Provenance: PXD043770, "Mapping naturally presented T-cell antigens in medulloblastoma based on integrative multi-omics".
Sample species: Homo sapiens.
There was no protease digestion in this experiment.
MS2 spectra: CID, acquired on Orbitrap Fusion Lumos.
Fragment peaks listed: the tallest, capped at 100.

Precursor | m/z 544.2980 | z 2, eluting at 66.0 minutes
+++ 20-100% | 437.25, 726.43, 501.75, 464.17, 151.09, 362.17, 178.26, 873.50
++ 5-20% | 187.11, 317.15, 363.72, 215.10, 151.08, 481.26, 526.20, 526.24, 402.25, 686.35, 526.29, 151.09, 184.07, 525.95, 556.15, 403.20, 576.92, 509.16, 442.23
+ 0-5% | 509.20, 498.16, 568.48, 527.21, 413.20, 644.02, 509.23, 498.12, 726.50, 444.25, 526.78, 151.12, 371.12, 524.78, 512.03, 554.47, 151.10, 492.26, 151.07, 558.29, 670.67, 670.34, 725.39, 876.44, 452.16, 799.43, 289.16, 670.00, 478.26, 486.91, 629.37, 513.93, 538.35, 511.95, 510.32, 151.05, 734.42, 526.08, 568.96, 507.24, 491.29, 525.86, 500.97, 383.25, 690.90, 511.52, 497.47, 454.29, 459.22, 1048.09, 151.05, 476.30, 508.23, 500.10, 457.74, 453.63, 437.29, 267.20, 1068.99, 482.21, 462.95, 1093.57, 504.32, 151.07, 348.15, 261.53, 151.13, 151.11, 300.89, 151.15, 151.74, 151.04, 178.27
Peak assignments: 289.16 y2; 402.25 y3; 629.37 y5; 726.43 y6; 363.72 y6++; 873.50 y7; 437.25 y7++; 215.10 b2; 362.17 b3; 459.22 b4; 686.35 b6; 799.43 b7; 187.11 a2
Candidate: DVFPNILNR [99%]
Modifications: none
Formula: C49H78N14O14
Precursor mass error: -0.7 ppm
Bond coverage: 5 of 8
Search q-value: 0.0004
Protein match: Melanoma-associated antigen E2 (MAGEE2, Q8TD90)
Position in protein: 347-355
Protein's organism: Homo sapiens
Precursor neutral mass: 1086.581 Da
Order not fixed by the main ion series: D1-V2, N5-I6, N8-R9